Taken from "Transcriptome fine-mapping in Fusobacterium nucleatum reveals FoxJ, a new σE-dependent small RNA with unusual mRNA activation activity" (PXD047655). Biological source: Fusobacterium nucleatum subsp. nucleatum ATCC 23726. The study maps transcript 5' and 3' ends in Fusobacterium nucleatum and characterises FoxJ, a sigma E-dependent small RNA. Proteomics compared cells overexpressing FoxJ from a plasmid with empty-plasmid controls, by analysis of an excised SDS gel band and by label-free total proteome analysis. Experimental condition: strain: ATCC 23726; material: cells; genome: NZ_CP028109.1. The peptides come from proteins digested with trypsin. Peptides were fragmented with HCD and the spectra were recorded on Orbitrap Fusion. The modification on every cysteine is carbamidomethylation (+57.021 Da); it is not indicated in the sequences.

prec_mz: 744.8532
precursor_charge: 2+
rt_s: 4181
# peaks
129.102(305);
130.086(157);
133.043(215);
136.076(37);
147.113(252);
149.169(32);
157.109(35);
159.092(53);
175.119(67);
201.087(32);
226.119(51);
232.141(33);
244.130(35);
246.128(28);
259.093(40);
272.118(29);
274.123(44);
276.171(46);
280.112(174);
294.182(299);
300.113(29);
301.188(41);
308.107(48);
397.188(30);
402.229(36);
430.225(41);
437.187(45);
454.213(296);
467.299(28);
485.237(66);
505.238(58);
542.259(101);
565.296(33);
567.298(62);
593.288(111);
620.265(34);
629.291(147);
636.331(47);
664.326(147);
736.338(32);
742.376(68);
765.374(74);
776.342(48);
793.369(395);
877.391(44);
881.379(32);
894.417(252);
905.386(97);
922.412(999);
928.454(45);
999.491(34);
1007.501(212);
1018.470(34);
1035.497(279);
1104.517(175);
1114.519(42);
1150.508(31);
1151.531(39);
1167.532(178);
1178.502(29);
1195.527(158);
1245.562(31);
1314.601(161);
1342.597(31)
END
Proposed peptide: RCIYAEEICFK
Confidence: confident, 99%
Could also be: nothing close
Chemical formula: C65H101N17O19S2; Monoisotopic mass: 1487.6901 Da; Intensity explained: 80%; Backbone bonds with an ion: 8 of 10; Organism: Fusobacterium nucleatum; Measured neutral mass: 1487.692 Da; Order taken from the database: R1-I3
Identified fragments: 129.10 y1-H2O | 130.09 y1-NH3 | 133.04 imm C(cam) | 136.08 imm Y | 147.11 y1 | 201.09 int(AE) | 246.13 int(CI-CO) | 259.09 int(EE) | 274.12 int(CI) | 276.17 y2-H2O | 280.11 int(CF-CO) | 294.18 y2 | 300.11 b2-NH3 | 308.11 int(CF) | 397.19 b6 2+ | 402.23 a3 | 430.23 b3 | 437.19 y3-NH3 | 454.21 y3 | 565.30 a4 | 567.30 y4 | 593.29 b4 | 636.33 a5 | 664.33 b5 | 736.34 p-NH3 2+ | 765.37 a6 | 776.34 b6-NH3 | 793.37 b6 | 894.42 a7 | 905.39 b7-NH3 | 922.41 b7 | 1007.50 a8 | 1018.47 b8-NH3 | 1035.50 b8 | 1167.53 a9 | 1178.50 b9-NH3 | 1195.53 b9 | 1314.60 y10-H2O | 1342.60 b10